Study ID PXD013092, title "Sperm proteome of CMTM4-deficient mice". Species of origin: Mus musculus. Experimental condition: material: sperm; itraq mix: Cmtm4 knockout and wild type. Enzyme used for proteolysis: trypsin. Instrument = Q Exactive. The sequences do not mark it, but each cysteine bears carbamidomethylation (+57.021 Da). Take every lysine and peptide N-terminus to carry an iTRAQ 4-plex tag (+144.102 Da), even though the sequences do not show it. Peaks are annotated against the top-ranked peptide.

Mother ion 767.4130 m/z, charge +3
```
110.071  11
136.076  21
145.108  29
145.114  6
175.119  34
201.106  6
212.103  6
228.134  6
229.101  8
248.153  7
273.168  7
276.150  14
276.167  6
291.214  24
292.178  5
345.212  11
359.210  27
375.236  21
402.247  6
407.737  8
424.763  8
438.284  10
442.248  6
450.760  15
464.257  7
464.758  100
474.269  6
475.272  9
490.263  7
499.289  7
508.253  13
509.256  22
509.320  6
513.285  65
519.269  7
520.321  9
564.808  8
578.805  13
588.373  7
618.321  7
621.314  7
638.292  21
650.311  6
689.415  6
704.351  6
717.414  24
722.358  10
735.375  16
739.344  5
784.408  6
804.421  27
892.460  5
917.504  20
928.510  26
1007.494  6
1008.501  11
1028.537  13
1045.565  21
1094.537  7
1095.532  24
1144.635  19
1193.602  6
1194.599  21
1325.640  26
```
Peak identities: 145.108 whole tag; 175.119 y1; 201.106 PM-CO internal; 212.103 PN internal; 228.134 VQ internal; 229.101 PM internal; 276.167 y2; 359.210 b4(2+); 375.236 y3; 402.247 KE internal; 407.737 b5(2+); 464.758 b6(2+); 490.263 y4; 513.285 b7(2+); 578.805 b8(2+); 588.373 b3; 618.321 y5; 689.415 a4; 717.414 b4; 735.375 y13-NH3(2+); 804.421 y7; 917.504 y8; 928.510 b6; 1028.537 y9-NH3; 1045.565 y9; 1144.635 y10
Proposed peptide: GNKEPNPMVQLSVQDVTR [99%]
Elemental formula: C92[13C]6H166N28[15N]2O31S
Theoretical neutral mass: 2299.2198 Da
Mass error: -1.1 ppm
Measured neutral mass: 2299.217 Da